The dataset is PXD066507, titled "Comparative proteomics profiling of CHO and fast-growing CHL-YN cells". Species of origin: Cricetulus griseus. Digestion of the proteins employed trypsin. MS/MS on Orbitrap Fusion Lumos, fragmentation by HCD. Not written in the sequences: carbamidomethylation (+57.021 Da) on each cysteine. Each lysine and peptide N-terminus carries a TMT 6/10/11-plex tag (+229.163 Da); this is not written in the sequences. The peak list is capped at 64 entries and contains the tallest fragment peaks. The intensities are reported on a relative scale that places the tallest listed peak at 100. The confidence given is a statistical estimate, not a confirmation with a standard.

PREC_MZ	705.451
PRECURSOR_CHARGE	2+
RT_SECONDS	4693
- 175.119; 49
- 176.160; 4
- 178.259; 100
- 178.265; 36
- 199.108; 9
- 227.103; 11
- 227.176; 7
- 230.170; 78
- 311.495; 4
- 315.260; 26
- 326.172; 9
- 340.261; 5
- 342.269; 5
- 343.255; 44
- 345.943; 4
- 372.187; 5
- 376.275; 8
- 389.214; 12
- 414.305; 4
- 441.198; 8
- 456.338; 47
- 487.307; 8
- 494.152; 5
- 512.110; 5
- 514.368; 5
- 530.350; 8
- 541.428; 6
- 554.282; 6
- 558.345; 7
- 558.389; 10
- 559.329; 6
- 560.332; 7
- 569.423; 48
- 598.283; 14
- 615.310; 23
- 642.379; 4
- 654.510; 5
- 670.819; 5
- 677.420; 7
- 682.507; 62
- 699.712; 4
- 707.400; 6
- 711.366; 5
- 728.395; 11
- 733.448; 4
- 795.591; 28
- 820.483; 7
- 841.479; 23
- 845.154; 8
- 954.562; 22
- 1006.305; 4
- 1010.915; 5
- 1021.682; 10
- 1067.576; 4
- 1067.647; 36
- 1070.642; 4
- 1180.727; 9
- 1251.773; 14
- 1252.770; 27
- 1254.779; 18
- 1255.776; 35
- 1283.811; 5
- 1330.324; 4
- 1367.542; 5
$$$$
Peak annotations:
175.12 y1
389.21 y3
615.31 y5
728.40 y6
841.48 y7
954.56 y8
1067.65 y9
343.26 b1
456.34 b2
569.42 b3
682.51 b4
795.59 b5
1021.68 b7
372.19 y3-NH3
598.28 y5-NH3
711.37 y6-NH3
315.26 a1
541.43 a3
654.51 a4
199.11 internal PE-CO
227.10 internal PE
227.18 internal LL
326.17 internal PEV
340.26 internal LLL
441.20 internal PEVD
230.17 intact tag
Putative peptide: LLLLLPEVDR
Certainty: 99%
PTMs: only the fixed ones
Chemical formula: C63[13C]4H117N14[15N]O17
Theoretical neutral mass: 1408.8856 Da
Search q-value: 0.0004
Neutral mass: 1408.887 Da
Order not fixed by the main ion series: P6-E7, V8-D9